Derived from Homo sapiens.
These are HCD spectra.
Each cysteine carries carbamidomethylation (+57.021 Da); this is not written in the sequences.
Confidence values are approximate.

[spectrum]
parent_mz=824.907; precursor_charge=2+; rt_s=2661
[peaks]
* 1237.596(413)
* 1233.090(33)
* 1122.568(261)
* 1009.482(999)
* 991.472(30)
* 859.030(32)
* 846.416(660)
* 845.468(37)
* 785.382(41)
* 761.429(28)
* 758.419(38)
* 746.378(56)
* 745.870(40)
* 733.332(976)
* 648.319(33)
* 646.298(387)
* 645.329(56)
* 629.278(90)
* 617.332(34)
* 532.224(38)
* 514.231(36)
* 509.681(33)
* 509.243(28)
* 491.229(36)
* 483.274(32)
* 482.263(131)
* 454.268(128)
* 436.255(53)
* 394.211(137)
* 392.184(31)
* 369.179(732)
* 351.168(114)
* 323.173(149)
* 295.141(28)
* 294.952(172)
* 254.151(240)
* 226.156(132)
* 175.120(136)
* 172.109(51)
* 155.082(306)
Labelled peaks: 155.082 = int PG; 175.120 = y1; 254.151 = int PGV; 295.141 = b4-H2O; 369.179 = int PGVD; 392.184 = int DIY; 394.211 = b5-H2O; 482.263 = int PGVDI; 509.243 = b6-H2O; 532.224 = y4-NH3; 629.278 = y5-NH3; 645.329 = int PGVDIY; 646.298 = y5; 733.332 = y6; 745.870 = y13(2+); 746.378 = y13(2+) 13C; 785.382 = b8-H2O; 846.416 = y7; 991.472 = y8-H2O; 1009.482 = y8; 1122.568 = y9; 1237.596 = y10
Likeliest peptide: GTPGVDIYISPNMER 0.99
PTMs: none
Theoretical neutral mass: 1647.7927 Da
Organism: Homo sapiens
Residues whose order the peaks leave open: G1-T2, P3-V5, P11-E14